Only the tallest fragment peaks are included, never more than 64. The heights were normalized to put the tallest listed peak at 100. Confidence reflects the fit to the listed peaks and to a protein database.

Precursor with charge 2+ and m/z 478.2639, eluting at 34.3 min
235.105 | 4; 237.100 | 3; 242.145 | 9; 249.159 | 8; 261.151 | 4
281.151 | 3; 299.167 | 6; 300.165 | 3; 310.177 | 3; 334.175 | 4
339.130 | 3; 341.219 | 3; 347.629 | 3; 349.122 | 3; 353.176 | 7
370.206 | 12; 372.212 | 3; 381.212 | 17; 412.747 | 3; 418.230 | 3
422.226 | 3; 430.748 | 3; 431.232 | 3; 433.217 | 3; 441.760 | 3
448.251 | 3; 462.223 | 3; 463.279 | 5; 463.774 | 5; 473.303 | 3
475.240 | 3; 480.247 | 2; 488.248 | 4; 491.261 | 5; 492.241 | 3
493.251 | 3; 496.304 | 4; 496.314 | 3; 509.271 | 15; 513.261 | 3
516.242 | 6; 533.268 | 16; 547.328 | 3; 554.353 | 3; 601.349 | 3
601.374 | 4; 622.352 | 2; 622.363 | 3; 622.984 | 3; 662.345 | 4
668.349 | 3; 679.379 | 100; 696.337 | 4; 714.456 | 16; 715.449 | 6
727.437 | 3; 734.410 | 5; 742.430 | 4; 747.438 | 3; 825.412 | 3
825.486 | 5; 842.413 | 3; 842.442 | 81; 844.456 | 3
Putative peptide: IYGLQAYK
How sure: 99%
Next best: none found
Chemical formula: C46H70N10O12 | Theoretical neutral mass: 954.5175 Da | Explained intensity: 56% | Bond coverage: 6 of 7 | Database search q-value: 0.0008 | Source protein: Acetate--CoA ligase [ADP-forming] II subunit alpha (NEF87_005013, A0ABY6HYW5) | Location: 51-58 | Precursor neutral mass: 954.513 Da | Residues whose order the peaks leave open: Y7-K8
Ions assigned: 310.177 [y2], 381.212 [y3], 509.271 [y4], 622.352 [y5], 679.379 [y6], 842.442 [y7], 334.175 [b3], 491.261 [y4-H2O], 492.241 [y4-NH3], 662.345 [y6-NH3], 825.412 [y7-NH3], 249.159 [a2], 235.105 [int. AY], 370.206 [int. GLQA]

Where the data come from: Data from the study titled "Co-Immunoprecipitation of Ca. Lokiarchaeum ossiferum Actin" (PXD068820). The sample was taken from Candidatus Lokiarchaeum ossiferum. Conditions of this sample: material: formaldehyde-crosslinked cell lysate; treatment: IgG beads (control); extract: immunoprecipitation, on-bead digest. Protein cleavage by trypsin. Analysis was carried out on timsTOF HT.